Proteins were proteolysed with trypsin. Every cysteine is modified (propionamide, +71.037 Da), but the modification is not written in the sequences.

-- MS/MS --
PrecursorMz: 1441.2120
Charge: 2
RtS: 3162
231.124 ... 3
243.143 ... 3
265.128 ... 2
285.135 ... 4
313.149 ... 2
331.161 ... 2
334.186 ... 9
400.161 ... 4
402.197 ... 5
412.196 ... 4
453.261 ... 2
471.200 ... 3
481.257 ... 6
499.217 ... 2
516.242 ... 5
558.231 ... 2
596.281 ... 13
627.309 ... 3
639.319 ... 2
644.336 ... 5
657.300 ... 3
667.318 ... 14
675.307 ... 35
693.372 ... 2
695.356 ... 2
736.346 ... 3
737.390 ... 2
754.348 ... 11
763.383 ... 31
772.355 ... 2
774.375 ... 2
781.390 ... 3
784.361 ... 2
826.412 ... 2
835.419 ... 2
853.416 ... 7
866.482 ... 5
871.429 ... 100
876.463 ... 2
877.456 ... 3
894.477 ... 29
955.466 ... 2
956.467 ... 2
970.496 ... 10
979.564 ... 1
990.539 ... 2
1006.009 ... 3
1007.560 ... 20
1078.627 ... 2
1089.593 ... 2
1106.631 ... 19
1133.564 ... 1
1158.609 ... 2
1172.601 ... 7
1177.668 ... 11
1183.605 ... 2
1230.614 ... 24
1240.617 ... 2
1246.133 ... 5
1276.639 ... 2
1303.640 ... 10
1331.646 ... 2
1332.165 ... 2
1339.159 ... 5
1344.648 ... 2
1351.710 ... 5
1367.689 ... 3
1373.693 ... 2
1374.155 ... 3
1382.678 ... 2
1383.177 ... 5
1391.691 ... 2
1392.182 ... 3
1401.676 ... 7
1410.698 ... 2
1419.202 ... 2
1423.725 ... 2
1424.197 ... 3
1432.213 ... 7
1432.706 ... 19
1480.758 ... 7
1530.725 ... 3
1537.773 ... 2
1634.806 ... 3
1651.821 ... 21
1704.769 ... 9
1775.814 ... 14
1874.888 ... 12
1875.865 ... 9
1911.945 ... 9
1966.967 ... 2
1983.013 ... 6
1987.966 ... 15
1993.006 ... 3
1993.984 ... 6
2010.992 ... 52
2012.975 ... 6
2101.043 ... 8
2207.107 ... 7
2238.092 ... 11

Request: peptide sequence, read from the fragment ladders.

The precursor sits at m/z 1441.2120 with charge 2+, so the neutral mass is 2880.409 Da.

y ions in order from the C-terminus, measured from water plus a proton (19.018):
y 675.307: +656.289 = a gap of unknown composition
y 774.375: +99.068 = V
y 871.429: +97.054 = P
y 970.496: +99.067 = V
y 1133.564: +163.068 = Y
y 1230.614: +97.050 = P
y 1344.648: +114.034 = N
y 1401.676: +57.028 = G
y 1530.725: +129.049 = E
y 1704.769: +174.044 = C(+71.04)
y 1775.814: +71.045 = A
y 1874.888: +99.074 = V
y 1987.966: +113.078 = L/I
y 2101.043: +113.077 = L/I
y 2238.092: +137.049 = H
Last y -> MH+ (whole peptide): 643.32 = a gap of unknown composition

b series (read from the N-terminus; start 1.007, a proton):
b 331.161: +330.154 = a gap, perhaps C(+71.04) + R
b 402.197: +71.036 = A
b 516.242: +114.045 = N
b 644.336: +128.094 = K
b 781.390: +137.054 = H
b 894.477: +113.087 = L/I
b 1007.560: +113.083 = L/I
b 1106.631: +99.071 = V
b 1177.668: +71.037 = A
b 1351.710: +174.042 = C(+71.04)
b 1480.758: +129.048 = E
b 1537.773: +57.015 = G
b 1651.821: +114.048 = N
b 1911.945: +260.124 = a gap, perhaps L/I + M(+15.99), or P + Y

That gives {330.154}ANKHLLVACEGNPYVPV{656.289}; these steps do not settle the rest. Mass does not tell L from I, so L stands for either.

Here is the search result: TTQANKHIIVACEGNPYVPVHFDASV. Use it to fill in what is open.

TTQ weighs 330.154, for the gap of 330.154.
HFDASV weighs 656.292, for the gap of 656.289.
Total: 2880.423 Da calculated, 2880.409 Da from the precursor.

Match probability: 99%
What each peak is: 243.143 = NK internal; 285.135 = HF internal; 313.149 = b3-H2O; 331.161 = b3; 334.186 = PVH internal; 400.161 = HFD internal; 402.197 = b4; 471.200 = HFDA internal; 481.257 = PVHF internal; 499.217 = b5-NH3; 516.242 = b5; 596.281 = PVHFD internal; 627.309 = b6-NH3; 644.336 = b6; 657.300 = y6-H2O; 667.318 = PVHFDA internal; 675.307 = y6; 693.372 = PYVPVH internal; 763.383 = b7-H2O; 774.375 = y7; 781.390 = b7; 826.412 = b15²⁺; 853.416 = y8-H2O; 866.482 = a8; 871.429 = y8; 876.463 = b8-H2O; 877.456 = b8-NH3; 894.477 = b8; 956.467 = b17²⁺; 970.496 = y9; 979.564 = a9; 990.539 = b9-NH3; 1006.009 = b18²⁺; 1007.560 = b9; 1089.593 = b10-NH3; 1106.631 = b10; 1133.564 = y10; 1172.601 = b21²⁺; 1177.668 = b11; 1183.605 = y21²⁺; 1230.614 = y11; 1240.617 = y22²⁺; 1246.133 = b22²⁺; 1303.640 = b23²⁺; 1331.646 = y24-NH3²⁺; 1339.159 = b24²⁺; 1344.648 = y12; 1351.710 = b12; 1373.693 = b25-H2O²⁺; 1374.155 = b25-NH3²⁺; 1382.678 = b25²⁺; 1383.177 = b25²⁺ iso1; 1401.676 = y13; 1432.213 = p-H2O²⁺; 1432.706 = p-NH3²⁺; 1480.758 = b13; 1530.725 = y14; 1537.773 = b14; 1634.806 = b15-NH3; 1651.821 = b15; 1704.769 = y15; 1775.814 = y16; 1874.888 = y17; 1911.945 = b17; 1983.013 = a18; 1987.966 = y18; 1993.006 = b18-H2O; 1993.984 = b18-NH3; 2010.992 = b18; 2101.043 = y19; 2207.107 = b20; 2238.092 = y20